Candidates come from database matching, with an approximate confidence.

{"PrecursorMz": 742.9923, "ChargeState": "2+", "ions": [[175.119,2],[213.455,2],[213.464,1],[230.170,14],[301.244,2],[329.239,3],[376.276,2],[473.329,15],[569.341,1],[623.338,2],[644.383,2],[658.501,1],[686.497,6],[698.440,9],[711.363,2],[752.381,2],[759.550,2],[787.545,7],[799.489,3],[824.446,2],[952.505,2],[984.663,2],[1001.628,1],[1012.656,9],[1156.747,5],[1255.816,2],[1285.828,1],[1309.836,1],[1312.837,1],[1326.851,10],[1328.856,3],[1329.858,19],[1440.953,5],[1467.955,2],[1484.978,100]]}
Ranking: {"[TMT6plex]-VK[TMT6plex]TPQPK[TMT6plex]": "confident, 99%"}
Mods: a TMT 6/10/11-plex tag on the N-terminus, a TMT 6/10/11-plex tag on K2 and a TMT 6/10/11-plex tag on K7; Chemical formula: C60[13C]12H124N13[15N]3O16; Calculated monoisotopic mass: 1483.9695 Da; Precursor mass error: +0.4 ppm; Share of listed intensity explained: 73%; Backbone bonds with an ion: 5 of 6; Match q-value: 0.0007; Residues whose order the peaks leave open: P4-Q5
Fragment matches:
| m/z | ion |
|---|---|
| 230.170 | tag ion |
| 301.244 | a1 |
| 329.239 | b1 |
| 376.276 | y1 |
| 473.329 | y2 |
| 658.501 | a2 |
| 686.497 | b2 |
| 698.440 | y4 |
| 759.550 | a3 |
| 787.545 | b3 |
| 799.489 | y5 |
| 984.663 | a5 |
| 1012.656 | b5 |
| 1156.747 | y6 |
| 1484.978 | parent |

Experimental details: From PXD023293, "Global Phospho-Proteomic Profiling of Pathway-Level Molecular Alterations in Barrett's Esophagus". Sample from Homo sapiens. Conditions of this sample: material: esophageal biopsy; multiplexed: Barrett's esophagus, paired adjacent normal and non-Barrett's control biopsies. Digested with trypsin. Instrument for these spectra: Q Exactive HF-X. Processing: isotope clusters collapsed and converted to charge 1; other peaks left as measured.